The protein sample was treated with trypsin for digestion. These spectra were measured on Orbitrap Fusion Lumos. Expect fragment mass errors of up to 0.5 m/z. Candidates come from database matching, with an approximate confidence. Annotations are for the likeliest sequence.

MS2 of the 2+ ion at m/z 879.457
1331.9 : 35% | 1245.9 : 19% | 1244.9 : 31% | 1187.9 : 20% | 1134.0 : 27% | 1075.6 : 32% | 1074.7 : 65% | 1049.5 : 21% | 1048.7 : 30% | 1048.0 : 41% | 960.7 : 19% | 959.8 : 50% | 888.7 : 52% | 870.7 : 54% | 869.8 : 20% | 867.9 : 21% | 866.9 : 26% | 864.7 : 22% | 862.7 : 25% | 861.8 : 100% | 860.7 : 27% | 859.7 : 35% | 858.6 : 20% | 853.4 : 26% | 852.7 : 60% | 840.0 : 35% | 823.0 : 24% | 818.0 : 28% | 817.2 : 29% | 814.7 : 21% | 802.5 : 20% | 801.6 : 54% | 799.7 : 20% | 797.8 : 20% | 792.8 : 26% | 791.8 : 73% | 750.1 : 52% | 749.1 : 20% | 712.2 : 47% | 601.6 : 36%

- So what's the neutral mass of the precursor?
  First m/z − 1.00728, then × 2: 1756.899 Da.

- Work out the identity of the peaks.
  1074.7 (y11) | 852.7 (b9-H2O) | 801.6 (y8) | 888.7 (y9) | 959.8 (y10) | 601.6 (y6) | 1331.9 (y14) | 1075.6 (y11 isotope) | 1244.9 (y13) | 802.5 (y8 isotope) | 799.7 (b8) | 1187.9 (y12) | 1245.9 (y13 isotope) | 960.7 (y10 isotope)

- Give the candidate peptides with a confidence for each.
  * LLAESGLDASSINGTGPR | 99%

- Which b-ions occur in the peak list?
  b8.

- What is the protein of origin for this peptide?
  Dihydrolipoamide acetyltransferase component of pyruvate dehydrogenase complex (SELMODRAFT_105711, D8RZW8), residues 253 to 270; it is shared, with other genes numbering 1.